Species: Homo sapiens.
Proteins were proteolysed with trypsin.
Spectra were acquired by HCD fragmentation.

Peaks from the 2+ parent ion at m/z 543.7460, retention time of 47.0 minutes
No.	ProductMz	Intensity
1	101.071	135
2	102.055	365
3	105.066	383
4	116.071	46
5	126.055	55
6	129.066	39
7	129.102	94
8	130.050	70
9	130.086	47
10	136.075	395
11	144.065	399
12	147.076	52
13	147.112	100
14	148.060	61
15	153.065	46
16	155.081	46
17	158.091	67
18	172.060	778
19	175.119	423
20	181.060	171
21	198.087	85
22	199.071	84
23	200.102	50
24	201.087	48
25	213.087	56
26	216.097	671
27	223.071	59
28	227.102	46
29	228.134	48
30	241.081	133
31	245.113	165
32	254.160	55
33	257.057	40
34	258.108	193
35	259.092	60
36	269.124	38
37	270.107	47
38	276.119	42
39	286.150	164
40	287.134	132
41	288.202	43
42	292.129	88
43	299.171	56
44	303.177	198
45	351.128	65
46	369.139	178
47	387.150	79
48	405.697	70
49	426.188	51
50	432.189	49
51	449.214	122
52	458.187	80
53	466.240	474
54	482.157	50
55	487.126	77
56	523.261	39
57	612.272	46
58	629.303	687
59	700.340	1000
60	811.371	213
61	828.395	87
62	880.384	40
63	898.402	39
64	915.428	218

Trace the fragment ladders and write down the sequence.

Given a precursor m/z of 543.7460 and a charge of 2+, the neutral mass equals 1085.477 Da.

y fragments, read from the C-terminus, starting with one water and one proton (19.018):
y1 175.119: +156.101 = R
y2 303.177: +128.058 = Q
y3 466.240: +163.063 = Y
y4 629.303: +163.063 = Y
y5 700.340: +71.037 = A
y6 828.395: +128.055 = Q
y7 915.428: +87.033 = S
Subtract the last y ion from the whole peptide (MH+): 171.06 = a gap consistent with G + N

b-ion ladder, read starting at the N-terminus, from a single proton (1.007):
b? 172.060: +171.053 = a gap consistent with G + N
b? 259.092: +87.032 = S
b? 387.150: +128.058 = Q
b? 458.187: +71.037 = A

These steps get as far as {171.053}SQAYYQR, leaving the gaps open.

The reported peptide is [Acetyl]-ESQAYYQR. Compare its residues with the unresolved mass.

Gap 171.053 -> [Acetyl]-E (171.053)
Total: 1085.478 Da calculated, 1085.477 Da from the precursor.

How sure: 99%
Marked peaks: 700.340: y5+ | 172.060: b1+ | 629.303: y4+ | 216.097: int SQ | 466.240: y3+ | 175.119: y1+ | 144.065: a1+ | 136.075: imm Y | 102.055: imm E | 915.428: y7+ | 811.371: y6-NH3+ | 303.177: y2+ | 369.139: b3-H2O+ | 286.150: y2-NH3+ | 101.071: imm Q | 241.081: b2-H2O+ | 287.134: int SQA | 449.214: y3-NH3+ | 292.129: int YQ | 828.395: y6+ | 198.087: int SQ-H2O | 458.187: b4+ | 387.150: b3+ | 158.091: y1-NH3+ | 259.092: b2+ | 200.102: int QA | 612.272: y4-NH3+ | 898.402: y7-NH3+ | 269.124: int SQA-H2O